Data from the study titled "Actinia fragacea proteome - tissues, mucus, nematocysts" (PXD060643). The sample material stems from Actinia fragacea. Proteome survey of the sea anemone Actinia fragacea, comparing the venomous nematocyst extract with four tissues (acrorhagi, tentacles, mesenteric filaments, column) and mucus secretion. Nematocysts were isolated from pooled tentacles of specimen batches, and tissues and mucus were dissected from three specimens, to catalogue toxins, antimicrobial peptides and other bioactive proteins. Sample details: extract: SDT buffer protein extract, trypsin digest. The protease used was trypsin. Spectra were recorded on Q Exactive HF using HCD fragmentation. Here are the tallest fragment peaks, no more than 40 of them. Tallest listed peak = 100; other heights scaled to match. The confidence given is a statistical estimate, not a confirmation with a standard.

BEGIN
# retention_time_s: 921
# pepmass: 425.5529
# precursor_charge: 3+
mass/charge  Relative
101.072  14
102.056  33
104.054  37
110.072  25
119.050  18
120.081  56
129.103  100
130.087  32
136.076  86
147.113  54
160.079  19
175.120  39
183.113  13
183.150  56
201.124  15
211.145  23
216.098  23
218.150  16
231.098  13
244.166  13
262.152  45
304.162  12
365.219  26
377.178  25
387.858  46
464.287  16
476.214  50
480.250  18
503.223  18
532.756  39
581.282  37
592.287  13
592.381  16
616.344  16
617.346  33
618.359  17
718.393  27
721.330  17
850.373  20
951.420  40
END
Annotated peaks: 175.120 = y1 +R; 304.162 = y2 +E; 592.287 = y4 +C(cam)K; 721.330 = y5 +E; 850.373 = y6 +E; 951.420 = y7 +T; 476.214 = y7²⁺; 532.756 = y8²⁺ +L; 581.282 = y9²⁺ +P; 387.858 = y9³⁺; 211.145 = b2 +IP; 183.150 = a2; 102.056 = immonium E
Candidates, best first:
* IPLTEEC(cam)KER: 0.99
Modified residues: carbamidomethylation on C7 | Calculated mass: 1273.6336 Da | Precursor error: +2.5 ppm | Backbone bonds with an ion: 8 of 9 | Measured neutral mass: 1273.637 Da